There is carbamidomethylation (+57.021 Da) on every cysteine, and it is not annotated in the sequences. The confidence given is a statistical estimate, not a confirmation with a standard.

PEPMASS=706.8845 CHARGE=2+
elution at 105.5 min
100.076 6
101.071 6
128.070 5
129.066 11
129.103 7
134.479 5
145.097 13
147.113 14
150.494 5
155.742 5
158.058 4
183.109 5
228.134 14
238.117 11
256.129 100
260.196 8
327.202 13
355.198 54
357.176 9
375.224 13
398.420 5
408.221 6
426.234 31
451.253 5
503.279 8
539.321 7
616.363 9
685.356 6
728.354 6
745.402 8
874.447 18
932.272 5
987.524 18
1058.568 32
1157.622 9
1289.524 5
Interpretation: [Formyl]-VQVALEELQDLK
Probability: 0.90
Elemental formula: C62H105N15O22
Calculated monoisotopic mass: 1411.7559 Da
Explained intensity: 84%
Protein: Cytoplasmic dynein 1 heavy chain 1 (DYNC1H1, Q14204)
Location: 1319-1330
Protein's organism: Homo sapiens
Stretches of unproven order: none
Fragment assignments:
100.076 a1+
101.071 Imm-Q
128.070 b1+
129.103 y1-H2O+
147.113 y1+
228.134 a2+
238.117 b2-H2O+
256.129 b2+
260.196 y2+
327.202 a3+
355.198 b3+
357.176 internal LQD
375.224 y3+
408.221 b4-H2O+
426.234 b4+
503.279 y4+
539.321 b5+
616.363 y5+
745.402 y6+
874.447 y7+
987.524 y8+
1058.568 y9+
1157.622 y10+

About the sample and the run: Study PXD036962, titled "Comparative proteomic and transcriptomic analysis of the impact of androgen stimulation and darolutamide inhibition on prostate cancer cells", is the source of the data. The biological source of the sample is Homo sapiens. Experimental condition: strain: VCaP; material: prostate cancer cell line. Protein digestion was performed with trypsin. Instrument used: Q Exactive Plus. Fragmentation used: HCD.